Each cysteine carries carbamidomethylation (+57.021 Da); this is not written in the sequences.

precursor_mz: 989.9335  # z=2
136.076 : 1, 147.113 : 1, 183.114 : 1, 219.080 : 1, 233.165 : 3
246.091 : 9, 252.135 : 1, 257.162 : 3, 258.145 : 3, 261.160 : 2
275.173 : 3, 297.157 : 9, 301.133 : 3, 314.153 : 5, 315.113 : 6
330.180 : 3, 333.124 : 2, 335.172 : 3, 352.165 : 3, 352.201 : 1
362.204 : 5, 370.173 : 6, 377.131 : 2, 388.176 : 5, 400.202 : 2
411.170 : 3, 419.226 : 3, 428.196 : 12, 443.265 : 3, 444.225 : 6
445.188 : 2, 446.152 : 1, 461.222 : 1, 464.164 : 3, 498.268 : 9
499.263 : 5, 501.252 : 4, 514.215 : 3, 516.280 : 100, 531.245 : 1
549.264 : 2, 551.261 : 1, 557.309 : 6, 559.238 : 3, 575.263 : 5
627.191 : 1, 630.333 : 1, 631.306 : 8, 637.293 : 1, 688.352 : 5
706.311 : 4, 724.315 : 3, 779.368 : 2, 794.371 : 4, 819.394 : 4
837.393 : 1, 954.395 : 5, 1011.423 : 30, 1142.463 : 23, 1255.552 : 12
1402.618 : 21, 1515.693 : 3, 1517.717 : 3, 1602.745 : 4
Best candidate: GGMMSIFLMGCYDPGSQK (high)
Molecular formula: C84H131N21O26S4
Error: +3.4 ppm
Share of listed intensity explained: 71%
Backbone bonds with an ion: 15 of 17
Source protein: DNA ligase 3 (LIG3, P49916)
Location: 705-722
Species: Homo sapiens
Neutral mass: 1977.852 Da
Explained peaks: 147.113 is y(1) +K, 275.173 is y(2) +Q, 362.204 is y(3) +S, 419.226 is y(4) +G, 516.280 is y(5) +P, 631.306 is y(6) +D, 794.371 is y(7) +Y, 954.395 is y(8) +C, 1011.423 is y(9) +G, 1142.463 is y(10) +M, 1255.552 is y(11) +L, 1402.618 is y(12) +F, 1515.693 is y(13) +I, 1602.745 is y(14) +S, 246.091 is b(3) +GGM, 377.131 is b(4) +M, 464.164 is b(5) +S, 724.315 is b(7) +IF, 257.162 is y(2)-H2O, 258.145 is y(2)-NH3, 498.268 is y(5)-H2O, 446.152 is b(5)-H2O, 559.238 is b(6)-H2O, 706.311 is b(7)-H2O, 819.394 is b(8)-H2O, 219.080 is int MS, 233.165 is int IF-CO, 261.160 is int IF, 370.173 is int PGSQ, 136.076 is Y immonium

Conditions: In terms of species, the sample is from Homo sapiens. Conditions of this sample: treatment: SP1 motif DNA; method: label-free; reduction/alkylation: DTT and iodoacetamide. Cleaved with trypsin. Note that fragmentation was by HCD.